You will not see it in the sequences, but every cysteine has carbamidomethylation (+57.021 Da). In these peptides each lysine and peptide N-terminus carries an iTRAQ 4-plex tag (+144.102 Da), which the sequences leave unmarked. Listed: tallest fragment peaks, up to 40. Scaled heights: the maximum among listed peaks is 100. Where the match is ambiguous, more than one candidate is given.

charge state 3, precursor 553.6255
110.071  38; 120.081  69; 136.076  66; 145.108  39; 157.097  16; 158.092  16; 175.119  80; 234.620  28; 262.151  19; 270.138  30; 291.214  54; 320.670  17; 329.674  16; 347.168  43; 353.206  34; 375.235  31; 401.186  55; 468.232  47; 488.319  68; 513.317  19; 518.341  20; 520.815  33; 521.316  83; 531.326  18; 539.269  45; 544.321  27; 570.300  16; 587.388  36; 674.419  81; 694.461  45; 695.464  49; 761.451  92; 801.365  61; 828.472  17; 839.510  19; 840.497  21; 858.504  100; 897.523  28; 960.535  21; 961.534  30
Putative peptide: AHN[+0.9840]AFDPSSVLLSR
Conf.: 99%
Modifications: deamidation on N3; Molecular formula: C70[13C]3H115N20[15N]O23; Intensity explained: 61%; Bonds covered: 11 of 13; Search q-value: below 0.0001; Source protein: Lysosomal Pro-X carboxypeptidase (Prcp, Q7TMR0); Organism: Mus musculus; Precursor neutral mass: 1657.855 Da
Fragment ions: 175.119 y1+ | 262.151 y2+ | 375.235 y3+ | 488.319 y4+ | 587.388 y5+ | 674.419 y6+ | 761.451 y7+ | 858.504 y8+ | 353.206 b2+ | 468.232 b3+ | 234.620 b3++ | 539.269 b4+ | 270.138 b4++ | 801.365 b6+ | 401.186 b6++ | 158.092 y1-NH3+ | 840.497 y8-H2O+ | 110.071 imm H | 120.081 imm F | 145.108 intact tag

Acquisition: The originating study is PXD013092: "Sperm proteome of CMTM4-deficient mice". Sample origin: Mus musculus. Recorded for this sample: material: sperm; itraq mix: Cmtm4 knockout and wild type. Enzyme: trypsin. The experiment used Q Exactive as its mass spectrometer.